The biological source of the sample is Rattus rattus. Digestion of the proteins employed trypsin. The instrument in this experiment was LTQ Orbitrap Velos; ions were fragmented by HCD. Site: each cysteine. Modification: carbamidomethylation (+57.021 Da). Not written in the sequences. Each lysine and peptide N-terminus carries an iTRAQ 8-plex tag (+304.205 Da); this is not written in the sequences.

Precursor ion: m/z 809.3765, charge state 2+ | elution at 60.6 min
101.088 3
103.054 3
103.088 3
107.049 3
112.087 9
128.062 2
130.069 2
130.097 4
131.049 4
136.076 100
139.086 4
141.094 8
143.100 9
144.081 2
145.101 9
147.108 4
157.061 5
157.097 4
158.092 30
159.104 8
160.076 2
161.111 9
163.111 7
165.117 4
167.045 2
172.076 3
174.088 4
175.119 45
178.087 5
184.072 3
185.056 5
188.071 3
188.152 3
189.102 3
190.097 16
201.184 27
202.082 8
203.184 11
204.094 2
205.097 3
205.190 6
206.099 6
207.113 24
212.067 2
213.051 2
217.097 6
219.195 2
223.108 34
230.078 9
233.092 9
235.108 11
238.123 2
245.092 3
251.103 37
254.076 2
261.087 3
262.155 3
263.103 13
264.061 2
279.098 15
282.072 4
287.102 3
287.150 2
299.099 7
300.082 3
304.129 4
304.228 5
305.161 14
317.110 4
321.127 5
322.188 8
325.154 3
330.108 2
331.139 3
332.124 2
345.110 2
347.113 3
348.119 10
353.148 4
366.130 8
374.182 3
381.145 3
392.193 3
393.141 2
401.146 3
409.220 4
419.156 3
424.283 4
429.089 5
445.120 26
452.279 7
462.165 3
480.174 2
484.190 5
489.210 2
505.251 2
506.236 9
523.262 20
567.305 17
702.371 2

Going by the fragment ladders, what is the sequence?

The neutral mass is 1616.738 Da for the 2+ precursor at m/z 809.3765.

y ions read from the C-terminal end; the starting point is water plus a proton (19.018):
y1 175.119: +156.101 = R
y2 322.188: +147.069 = F
y3 409.220: +87.032 = S
y4 523.262: +114.042 = N
Subtracting the last y ion from MH+: 1094.48 = a stretch that the mass alone does not identify

Starting from a proton (1.007), the b series reads from the N-terminus:
b1 452.279: +451.272 = F with the terminal +304.21
b2 567.305: +115.026 = D

Joining the ladders at b 567.305 and y 523.262: 528.19 = a stretch that the mass alone does not identify

These singly charged ions give only part of the sequence: FD<528.19>NSFR.

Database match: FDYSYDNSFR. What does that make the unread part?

528.19 Da is YSYD, whose residues add up to 528.186.
Calculated mass 1616.741 Da; observed 1616.738 Da.

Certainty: 99%
Peak annotations:
Imm-Y	136.076
y1	175.119
y1-NH3	158.092
y4	523.262
b2	567.305
y2-NH3	305.161
internal-DYS-H2O	348.119
Imm-R-NH3	112.087
y4-NH3	506.236
internal-DYS	366.130
y2	322.188
b1	452.279
internal-DNS-H2O	299.099
y3	409.220
a1	424.283
internal-DNS	317.110
y3-NH3	392.193
y4-H2O	505.251
internal-SYDN	480.174
a3	702.371
internal-YDN	393.141